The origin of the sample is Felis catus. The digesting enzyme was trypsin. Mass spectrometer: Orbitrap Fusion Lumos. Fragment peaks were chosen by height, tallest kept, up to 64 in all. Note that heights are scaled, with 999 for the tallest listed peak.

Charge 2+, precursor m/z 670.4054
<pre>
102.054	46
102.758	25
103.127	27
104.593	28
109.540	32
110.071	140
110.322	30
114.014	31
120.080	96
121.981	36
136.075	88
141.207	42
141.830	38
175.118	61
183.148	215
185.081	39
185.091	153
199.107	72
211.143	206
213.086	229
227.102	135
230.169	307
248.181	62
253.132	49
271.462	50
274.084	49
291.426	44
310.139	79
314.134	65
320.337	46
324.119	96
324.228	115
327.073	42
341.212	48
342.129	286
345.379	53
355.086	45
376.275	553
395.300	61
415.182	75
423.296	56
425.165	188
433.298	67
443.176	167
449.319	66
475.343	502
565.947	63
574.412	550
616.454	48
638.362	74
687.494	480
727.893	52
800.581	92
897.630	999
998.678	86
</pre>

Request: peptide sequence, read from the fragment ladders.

The uncharged mass of the precursor at m/z 670.4054 (2+) is 1338.796 Da.

Here is the y series, read from the C-terminus and starting from water plus a proton (19.018):
y1 376.275: +357.257 = K(+229.16)
y2 475.343: +99.068 = V
y3 574.412: +99.069 = V
y4 687.494: +113.082 = L/I
y5 800.581: +113.087 = L/I
y6 897.630: +97.049 = P
y7 998.678: +101.048 = T
Remainder from the last y ion to MH+: 341.13 = a gap of unknown composition

b-ion ladder, read starting at the N-terminus, from a single proton (1.007):
b2 213.086: +212.079 = a gap (could be D + P, in either order)
b3 342.129: +129.043 = E
b4 443.176: +101.047 = T

That gives [212.079 Da]ETPLLVVK[+229.1629]; these steps do not settle the rest. L stands for leucine or isoleucine, which have the same mass.

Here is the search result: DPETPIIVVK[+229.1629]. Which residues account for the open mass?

The gap of 212.079 is DP, calculated 212.080.
The whole peptide comes to 1338.796 Da, against 1338.796 measured.

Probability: 0.99
Labelled peaks: {"y1+": 376.275, "y2+": 475.343, "y3+": 574.412, "y4+": 687.494, "y5+": 800.581, "y6+": 897.630, "y6++": 449.319, "y7+": 998.678, "b2+": 213.086, "b3+": 342.129, "b4+": 443.176, "b3-H2O+": 324.119, "b4-H2O+": 425.165, "a2+": 185.091, "a3+": 314.134, "a4+": 415.182, "int. PI-CO": 183.148, "int. TP": 199.107, "int. PI": 211.143, "int. PE": 227.102, "int. PII": 324.228, "int. PIIV": 423.296, "imm. E": 102.054, "whole tag": 230.169}